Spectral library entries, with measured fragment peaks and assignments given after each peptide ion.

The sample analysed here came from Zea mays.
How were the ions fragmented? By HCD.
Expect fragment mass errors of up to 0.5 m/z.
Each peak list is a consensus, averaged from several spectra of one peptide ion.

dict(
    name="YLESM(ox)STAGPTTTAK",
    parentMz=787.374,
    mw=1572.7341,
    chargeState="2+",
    peaks=[(175.2,7),(235.1,16),(277.2,72,"b2"),(282.1,11),(405.2,7),(521.2,5,"y5"),(618.4,44,"y6"),(625.4,4),(746.5,80,"y8"),(747.5,19,"y8 M+1"),(778.4,12,"prec-H2O++"),(847.6,50,"y9"),(881.6,8,"b8-H2O"),(916.6,15,"y10-H2O"),(934.6,100,"y10"),(935.6,30,"y10 M+1"),(1018.6,6),(1081.6,24,"y11"),(1082.7,10,"y11 M+1"),(1169.7,24),(1215.6,9),(1233.7,31),(1297.7,27,"y13")]
)
Assignment confidence: firm